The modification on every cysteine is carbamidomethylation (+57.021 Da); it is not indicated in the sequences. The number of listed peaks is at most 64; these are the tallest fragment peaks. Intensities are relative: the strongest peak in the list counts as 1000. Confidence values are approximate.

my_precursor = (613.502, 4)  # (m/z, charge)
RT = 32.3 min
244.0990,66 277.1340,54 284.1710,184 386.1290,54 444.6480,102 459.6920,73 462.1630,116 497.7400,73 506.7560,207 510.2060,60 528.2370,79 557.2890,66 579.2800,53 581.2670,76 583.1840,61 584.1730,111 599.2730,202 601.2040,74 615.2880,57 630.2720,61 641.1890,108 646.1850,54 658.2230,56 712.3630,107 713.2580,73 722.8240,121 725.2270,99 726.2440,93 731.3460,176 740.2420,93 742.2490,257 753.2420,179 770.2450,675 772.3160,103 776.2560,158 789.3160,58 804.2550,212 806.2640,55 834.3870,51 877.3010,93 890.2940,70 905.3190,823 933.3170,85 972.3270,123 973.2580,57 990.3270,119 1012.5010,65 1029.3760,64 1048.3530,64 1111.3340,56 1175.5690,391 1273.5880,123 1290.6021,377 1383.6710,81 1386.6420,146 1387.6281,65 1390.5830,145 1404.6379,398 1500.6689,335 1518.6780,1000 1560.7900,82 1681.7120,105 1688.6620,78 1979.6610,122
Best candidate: GWDSNWYGGNDYGDKLAEDHK with an aluminium ion in place of three protons (+23.958 Da); the site is not settled
Confidence: 90%
Also possible: none close
Source protein: Small ribosomal subunit protein uS3 (rpsC, A5FMZ4) | Residues: 17-37 | Species: Flavobacterium johnsoniae | Precursor neutral mass: 2449.979 Da
Ions assigned: 284.1710 = y_2 +HK, 528.2370 = y_4 +ED, 599.2730 = y_5 +A, 712.3630 = y_6 +L, 1012.5010 = y_9 +GDK, 506.7560 = y_9++, 1175.5690 = y_10 +Y, 1290.6021 = y_11 +D, 1404.6379 = y_12 +N, 731.3460 = y_13++ +G, 1518.6780 = y_14 +G, 1681.7120 = y_15 +Y, 584.1730 = b_5, 770.2450 = b_6 +W, 933.3170 = b_7 +Y, 990.3270 = b_8 +G, 581.2670 = y_5-H2O, 579.2800 = y_10-H2O++, 1273.5880 = y_11-NH3, 1386.6420 = y_12-H2O, 1387.6281 = y_12-NH3, 722.8240 = y_13-NH3++, 1500.6689 = y_14-H2O, 972.3270 = b_8-H2O, 742.2490 = a_6, 905.3190 = a_7

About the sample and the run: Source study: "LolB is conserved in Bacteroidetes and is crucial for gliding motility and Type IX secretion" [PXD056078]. This sample is of Flavobacterium johnsoniae origin. Proteins were digested with trypsin. Acquisition was done on timsTOF Pro.